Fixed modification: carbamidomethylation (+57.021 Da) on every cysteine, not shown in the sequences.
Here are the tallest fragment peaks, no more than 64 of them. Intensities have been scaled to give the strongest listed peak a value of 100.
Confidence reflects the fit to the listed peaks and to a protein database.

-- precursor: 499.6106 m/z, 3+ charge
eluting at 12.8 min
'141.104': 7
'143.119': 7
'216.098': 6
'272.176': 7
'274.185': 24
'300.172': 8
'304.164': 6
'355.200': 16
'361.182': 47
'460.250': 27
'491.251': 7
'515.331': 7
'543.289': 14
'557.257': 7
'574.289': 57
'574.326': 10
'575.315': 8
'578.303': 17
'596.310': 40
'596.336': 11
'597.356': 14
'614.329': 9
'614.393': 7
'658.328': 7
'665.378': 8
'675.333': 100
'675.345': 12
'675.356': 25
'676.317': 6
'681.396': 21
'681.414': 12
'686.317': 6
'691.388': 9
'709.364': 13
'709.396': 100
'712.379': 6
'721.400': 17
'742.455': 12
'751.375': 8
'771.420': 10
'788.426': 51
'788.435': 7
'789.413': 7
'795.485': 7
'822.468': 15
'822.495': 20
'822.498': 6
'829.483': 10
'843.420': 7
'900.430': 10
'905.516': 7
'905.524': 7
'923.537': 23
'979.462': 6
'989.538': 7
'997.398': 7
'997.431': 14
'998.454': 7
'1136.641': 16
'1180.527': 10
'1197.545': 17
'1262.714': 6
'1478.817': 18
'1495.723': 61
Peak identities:
- 304.164: y2 +ER
- 361.182: y3 +G
- 460.250: y4 +V
- 574.289: y5 +N
- 675.345: y6 +T
- 788.426: y7 +I
- 596.310: b6
- 709.396: b7 +L
- 355.200: b7++
- 822.495: b8 +I
- 923.537: b9 +T
- 1136.641: b11 +NV
- 557.257: y5-NH3
- 658.328: y6-NH3
- 578.303: b6-H2O
- 691.388: b7-H2O
- 905.524: b9-H2O
- 216.098: internal TN
Putative peptide: RPPGSTLITNVGER - 99%
Modifications: none | Molecular formula: C63H109N21O21 | Mass error: -0.5 ppm | Bonds covered: 7 of 13 | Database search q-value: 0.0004 | Precursor neutral mass: 1495.810 Da | Order not shown by the fragments: R1-T6, E13-R14

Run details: In terms of species, the sample is from Taenia hydatigena. Proteins were proteolysed with trypsin. Instrument = TripleTOF 5600.